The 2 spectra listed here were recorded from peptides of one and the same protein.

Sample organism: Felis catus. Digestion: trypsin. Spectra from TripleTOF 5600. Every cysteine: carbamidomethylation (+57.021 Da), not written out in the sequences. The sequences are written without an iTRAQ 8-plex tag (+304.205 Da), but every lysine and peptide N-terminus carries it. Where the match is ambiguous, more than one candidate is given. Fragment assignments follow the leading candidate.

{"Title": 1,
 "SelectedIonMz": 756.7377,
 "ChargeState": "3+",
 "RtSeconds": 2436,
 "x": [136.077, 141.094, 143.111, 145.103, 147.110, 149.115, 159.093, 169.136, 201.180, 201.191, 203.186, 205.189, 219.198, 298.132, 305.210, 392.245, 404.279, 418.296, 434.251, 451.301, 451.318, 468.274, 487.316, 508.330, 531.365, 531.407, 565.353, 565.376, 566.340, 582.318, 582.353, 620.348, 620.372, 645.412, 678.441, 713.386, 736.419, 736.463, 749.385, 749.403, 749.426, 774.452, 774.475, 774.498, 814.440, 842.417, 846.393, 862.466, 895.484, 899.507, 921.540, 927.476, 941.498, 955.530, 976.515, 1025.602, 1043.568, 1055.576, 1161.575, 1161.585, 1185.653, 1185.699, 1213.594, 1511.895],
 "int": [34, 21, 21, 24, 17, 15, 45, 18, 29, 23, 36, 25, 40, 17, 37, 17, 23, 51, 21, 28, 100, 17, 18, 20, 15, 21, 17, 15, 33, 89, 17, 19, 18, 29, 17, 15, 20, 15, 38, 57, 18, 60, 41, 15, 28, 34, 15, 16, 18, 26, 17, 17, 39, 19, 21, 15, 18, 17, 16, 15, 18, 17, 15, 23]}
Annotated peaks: 451.318: y1, 565.353: y2, 678.441: y3, 921.540: y5, 392.245: b1, 620.348: b3, 749.403: b4, 862.466: b5, 976.515: b6, 1161.585: b8, 774.475: y4-H2O, 487.316: b2-H2O, 159.093: imm(W), 305.210: intact tag
Top candidate: SIDELNNAWENLNK
ID confidence: very high
Also possible: none close

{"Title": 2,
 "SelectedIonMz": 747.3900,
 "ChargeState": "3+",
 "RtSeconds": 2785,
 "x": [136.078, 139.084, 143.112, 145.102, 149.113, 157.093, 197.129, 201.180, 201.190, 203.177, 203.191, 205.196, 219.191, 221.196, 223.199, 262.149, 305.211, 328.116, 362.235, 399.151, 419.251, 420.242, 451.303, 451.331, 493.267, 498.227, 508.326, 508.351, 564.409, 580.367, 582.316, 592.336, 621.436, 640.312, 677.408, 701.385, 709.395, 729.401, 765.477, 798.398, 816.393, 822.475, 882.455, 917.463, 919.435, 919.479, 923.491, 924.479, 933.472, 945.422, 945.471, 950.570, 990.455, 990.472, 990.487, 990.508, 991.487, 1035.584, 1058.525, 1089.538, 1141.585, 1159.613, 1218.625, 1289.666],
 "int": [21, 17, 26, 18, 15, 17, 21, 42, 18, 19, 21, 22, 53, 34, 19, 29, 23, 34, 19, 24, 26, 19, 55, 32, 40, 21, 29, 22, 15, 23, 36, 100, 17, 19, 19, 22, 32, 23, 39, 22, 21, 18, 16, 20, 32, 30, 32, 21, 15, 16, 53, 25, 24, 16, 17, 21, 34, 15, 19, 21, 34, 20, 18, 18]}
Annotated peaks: 580.367: y2, 709.395: y3, 822.475: y4, 419.251: b1, 582.316: b2, 729.401: b3, 945.471: b5, 1058.525: b6, 1159.613: b7, 798.398: b4-H2O, 1141.585: b7-H2O, 701.385: a3, 917.463: a5, 136.078: imm(Y), 305.211: intact tag
Top candidate: NYFSELTMQLEEK
ID confidence: very high
Also possible: none close

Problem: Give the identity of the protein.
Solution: Microtubule actin crosslinking factor 1 (MACF1, A0ABI8AGN4).